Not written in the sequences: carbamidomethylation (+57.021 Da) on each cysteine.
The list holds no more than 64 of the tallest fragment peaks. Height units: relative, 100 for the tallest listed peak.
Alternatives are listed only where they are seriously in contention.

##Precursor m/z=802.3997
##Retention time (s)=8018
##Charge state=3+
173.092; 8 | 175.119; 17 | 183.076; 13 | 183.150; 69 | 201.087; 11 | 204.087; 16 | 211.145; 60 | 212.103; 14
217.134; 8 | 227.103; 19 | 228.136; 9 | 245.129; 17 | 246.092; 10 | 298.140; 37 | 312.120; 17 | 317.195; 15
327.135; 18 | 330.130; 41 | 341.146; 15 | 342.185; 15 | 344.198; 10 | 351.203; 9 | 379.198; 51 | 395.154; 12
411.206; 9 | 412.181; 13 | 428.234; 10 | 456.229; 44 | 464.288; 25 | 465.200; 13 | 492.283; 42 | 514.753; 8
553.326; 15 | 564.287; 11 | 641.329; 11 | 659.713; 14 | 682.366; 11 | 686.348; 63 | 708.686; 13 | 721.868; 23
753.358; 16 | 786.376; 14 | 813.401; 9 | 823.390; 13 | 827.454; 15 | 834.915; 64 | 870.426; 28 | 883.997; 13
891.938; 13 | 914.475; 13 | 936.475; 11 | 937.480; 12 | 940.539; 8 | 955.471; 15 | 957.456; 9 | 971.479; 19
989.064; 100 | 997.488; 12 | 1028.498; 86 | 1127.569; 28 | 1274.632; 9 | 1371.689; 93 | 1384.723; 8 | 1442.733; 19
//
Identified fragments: 175.12: y1 +R | 317.20: y3 +AA | 553.33: y5 +HV | 682.37: y6 +E | 813.40: y7 +M | 870.43: y8 +G | 971.48: y9 +T | 1028.50: y10 +G | 514.75: y10²⁺ | 1127.57: y11 +V | 564.29: y11²⁺ | 1274.63: y12 +F | 1371.69: y13 +P | 686.35: y13²⁺ | 1442.73: y14 +A | 721.87: y14²⁺ | 834.92: y16²⁺ +PE | 891.94: y17²⁺ +N | 957.46: y18²⁺ +M | 708.69: y20³⁺ +PL | 183.08: b2 +[-17.0265]-QA | 379.20: b4 +VP | 492.28: b5 +L | 351.20: a4 | 464.29: a5 | 173.09: int EA-CO | 183.15: int PL-CO | 201.09: int EA | 211.15: int PL | 212.10: int NP | 217.13: int PF-CO | 227.10: int PE | 245.13: int PF | 246.09: int MN | 298.14: int PEA | 341.15: int NPE | 342.19: int PLM | 344.20: int PFV | 412.18: int NPEA | 456.23: int PLMN | 641.33: int PEAPFV
Rank 1: [-17.0265]-QAVPLMNPEAPFVGTGMEHVAAR, firm
PTMs: cyclisation to pyroglutamate on the N-terminus | Theoretical neutral mass: 2404.1668 Da | Precursor error: +4.4 ppm | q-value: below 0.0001 | Taxon: Staphylococcus aureus | Neutral mass: 2404.177 Da | Order taken from the database: Q1-A2, P8-E9, H19-V20

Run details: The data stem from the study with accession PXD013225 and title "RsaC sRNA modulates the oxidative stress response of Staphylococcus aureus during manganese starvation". Sampled organism(s): Staphylococcus aureus. Recorded for this sample: material: cytoplasmic proteins; method: label-free nanoLC-MS/MS. Proteolytic enzyme: trypsin.